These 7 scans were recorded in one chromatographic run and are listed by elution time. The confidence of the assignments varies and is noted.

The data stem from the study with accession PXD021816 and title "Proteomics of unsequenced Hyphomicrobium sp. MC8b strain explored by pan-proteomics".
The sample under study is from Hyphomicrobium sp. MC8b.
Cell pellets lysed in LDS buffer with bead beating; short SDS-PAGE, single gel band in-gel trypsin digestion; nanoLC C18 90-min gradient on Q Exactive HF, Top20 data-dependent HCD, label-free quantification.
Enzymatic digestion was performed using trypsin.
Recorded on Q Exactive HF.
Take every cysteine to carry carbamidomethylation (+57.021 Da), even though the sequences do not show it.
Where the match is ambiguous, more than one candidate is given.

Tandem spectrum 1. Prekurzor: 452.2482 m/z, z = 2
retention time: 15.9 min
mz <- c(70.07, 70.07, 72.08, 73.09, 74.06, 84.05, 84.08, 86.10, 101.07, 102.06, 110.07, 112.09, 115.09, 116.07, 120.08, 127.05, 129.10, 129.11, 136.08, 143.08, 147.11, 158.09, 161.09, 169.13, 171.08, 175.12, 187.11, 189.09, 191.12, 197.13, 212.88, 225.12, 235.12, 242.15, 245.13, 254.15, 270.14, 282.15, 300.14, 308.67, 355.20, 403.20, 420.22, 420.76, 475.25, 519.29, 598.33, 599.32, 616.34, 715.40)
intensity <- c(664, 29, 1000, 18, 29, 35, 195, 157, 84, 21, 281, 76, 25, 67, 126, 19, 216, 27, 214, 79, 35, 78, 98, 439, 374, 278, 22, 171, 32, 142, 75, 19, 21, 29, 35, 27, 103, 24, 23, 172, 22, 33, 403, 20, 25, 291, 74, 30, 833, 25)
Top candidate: STVPVGTSR [0.90]
Formula: C37H66N12O14
Precursor error: -0.3 ppm
Backbone bonds with an ion: 5 of 8
Measured neutral mass: 902.482 Da
Peaks accounted for: 175.12 y1, 420.22 y4, 519.29 y5, 616.34 y6, 308.67 y6^2, 715.40 y7, 189.09 b2, 158.09 y1-17, 245.13 y2-17, 598.33 y6-18, 171.08 b2-18, 270.14 b3-18, 161.09 a2, 169.13 int. VP-28, 197.13 int. VP, 254.15 int. PVG, 355.20 int. PVGT, 70.07 Imm-P, 72.08 Imm-V, 74.06 Imm-T, 112.09 Imm-R-17, 129.11 Imm-R

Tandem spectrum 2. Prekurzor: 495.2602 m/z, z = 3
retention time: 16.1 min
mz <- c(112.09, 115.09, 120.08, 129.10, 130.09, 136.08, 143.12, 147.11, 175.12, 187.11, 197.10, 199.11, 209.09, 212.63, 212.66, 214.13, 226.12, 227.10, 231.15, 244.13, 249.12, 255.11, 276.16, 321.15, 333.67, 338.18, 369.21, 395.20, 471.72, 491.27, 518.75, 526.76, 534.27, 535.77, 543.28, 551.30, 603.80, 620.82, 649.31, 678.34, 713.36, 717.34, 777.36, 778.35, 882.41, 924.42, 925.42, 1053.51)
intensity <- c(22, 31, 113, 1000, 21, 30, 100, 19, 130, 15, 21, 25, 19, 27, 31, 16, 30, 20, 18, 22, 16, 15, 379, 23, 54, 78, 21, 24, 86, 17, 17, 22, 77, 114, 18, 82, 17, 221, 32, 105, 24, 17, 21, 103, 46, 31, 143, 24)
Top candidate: no reliable match
Measured neutral mass: 1482.759 Da

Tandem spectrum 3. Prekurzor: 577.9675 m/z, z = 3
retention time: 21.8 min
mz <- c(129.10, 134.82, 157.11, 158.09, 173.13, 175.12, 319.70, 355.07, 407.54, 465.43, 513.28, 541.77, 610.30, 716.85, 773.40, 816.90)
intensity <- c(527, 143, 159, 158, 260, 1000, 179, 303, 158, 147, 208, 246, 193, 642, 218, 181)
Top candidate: VSLGGVHDEAEIRGHR [0.90]
Formula: C72H118N26O24
Precursor error: -0.3 ppm
Backbone bonds with an ion: 6 of 15
Measured neutral mass: 1730.881 Da
Peaks accounted for: 175.12 y1, 319.70 y5^2, 541.77 y9^2, 610.30 y10^2, 716.85 y13^2, 773.40 y14^2, 157.11 y1-18, 158.09 y1-17

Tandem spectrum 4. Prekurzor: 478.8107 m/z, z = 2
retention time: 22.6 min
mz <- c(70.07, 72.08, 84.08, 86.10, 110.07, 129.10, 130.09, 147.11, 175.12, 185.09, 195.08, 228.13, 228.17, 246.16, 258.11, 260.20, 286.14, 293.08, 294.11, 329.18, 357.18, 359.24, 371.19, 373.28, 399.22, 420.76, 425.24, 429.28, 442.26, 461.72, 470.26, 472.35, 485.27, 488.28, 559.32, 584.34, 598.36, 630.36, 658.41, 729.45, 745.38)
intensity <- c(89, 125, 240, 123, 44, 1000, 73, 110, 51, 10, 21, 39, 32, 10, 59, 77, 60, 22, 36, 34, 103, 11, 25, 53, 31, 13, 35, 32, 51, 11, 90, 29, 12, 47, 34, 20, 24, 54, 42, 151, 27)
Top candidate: INTLAALIK [0.85]
Formula: C44H81N11O12
Precursor error: +0.2 ppm
Backbone bonds with an ion: 6 of 8
Measured neutral mass: 955.607 Da
Peaks accounted for: 147.11 y1, 260.20 y2, 373.28 y3, 228.13 b2, 329.18 b3, 442.26 b4, 584.34 b6, 129.10 y1-18, 130.09 y1-17, 425.24 b4-17, 84.08 Imm-K-17, 86.10 Imm-L/I
Likely co-fragmented peptide: NPDAAELAR, charge 2, m/z 478.74; its peaks: 175.12 y1, 246.16 y2, 359.24 y3, 488.28 y4, 559.32 y5, 630.36 y6, 745.38 y7

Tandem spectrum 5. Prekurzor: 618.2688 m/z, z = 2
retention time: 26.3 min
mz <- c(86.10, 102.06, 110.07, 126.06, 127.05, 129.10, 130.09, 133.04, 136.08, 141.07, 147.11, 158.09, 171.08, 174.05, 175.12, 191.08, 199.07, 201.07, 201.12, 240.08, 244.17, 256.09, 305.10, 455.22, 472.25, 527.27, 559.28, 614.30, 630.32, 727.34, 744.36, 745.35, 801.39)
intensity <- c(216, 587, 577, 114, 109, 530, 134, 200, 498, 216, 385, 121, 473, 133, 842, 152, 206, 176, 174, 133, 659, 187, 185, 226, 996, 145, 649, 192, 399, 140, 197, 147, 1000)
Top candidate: unknown
Measured neutral mass: 1234.523 Da

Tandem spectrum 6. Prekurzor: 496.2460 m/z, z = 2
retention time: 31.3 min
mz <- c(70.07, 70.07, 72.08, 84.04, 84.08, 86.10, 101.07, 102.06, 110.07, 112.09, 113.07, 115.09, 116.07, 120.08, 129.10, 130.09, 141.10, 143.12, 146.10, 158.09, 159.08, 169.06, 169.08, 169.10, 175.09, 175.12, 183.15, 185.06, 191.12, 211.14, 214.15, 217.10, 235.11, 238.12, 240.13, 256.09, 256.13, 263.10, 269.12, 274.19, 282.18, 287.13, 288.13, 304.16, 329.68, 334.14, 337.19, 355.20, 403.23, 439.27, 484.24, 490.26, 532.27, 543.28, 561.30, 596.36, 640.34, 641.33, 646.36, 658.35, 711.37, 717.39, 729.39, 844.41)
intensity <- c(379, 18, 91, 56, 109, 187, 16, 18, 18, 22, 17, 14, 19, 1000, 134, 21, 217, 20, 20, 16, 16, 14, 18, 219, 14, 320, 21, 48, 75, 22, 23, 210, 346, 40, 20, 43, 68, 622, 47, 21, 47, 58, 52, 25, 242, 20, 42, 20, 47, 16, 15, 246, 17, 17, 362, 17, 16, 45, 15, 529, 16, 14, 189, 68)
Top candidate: no reliable match
Measured neutral mass: 990.477 Da

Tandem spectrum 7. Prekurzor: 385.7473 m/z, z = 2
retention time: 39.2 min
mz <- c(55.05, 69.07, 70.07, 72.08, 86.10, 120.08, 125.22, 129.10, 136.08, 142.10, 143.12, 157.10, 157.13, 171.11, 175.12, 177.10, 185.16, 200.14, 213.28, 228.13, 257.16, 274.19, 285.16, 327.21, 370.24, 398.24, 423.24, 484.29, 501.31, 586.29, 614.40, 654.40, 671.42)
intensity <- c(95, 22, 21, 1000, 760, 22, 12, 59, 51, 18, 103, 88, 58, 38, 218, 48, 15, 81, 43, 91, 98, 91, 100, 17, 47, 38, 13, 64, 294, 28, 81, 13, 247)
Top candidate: VGINIVR [0.90]
Formula: C34H63N11O9
Precursor error: -1.3 ppm
Backbone bonds with an ion: 5 of 6
Measured neutral mass: 769.480 Da
Peaks accounted for: 175.12 y1, 274.19 y2, 501.31 y4, 614.40 y5, 671.42 y6, 157.10 b2, 257.16 y2-17, 370.24 y3-17, 484.29 y4-17, 129.10 a2, 143.12 int. GI-28, 171.11 int. GI, 200.14 int. IN-28, 228.13 int. IN, 285.16 int. GIN, 398.24 int. GINI, 72.08 Imm-V, 86.10 Imm-L/I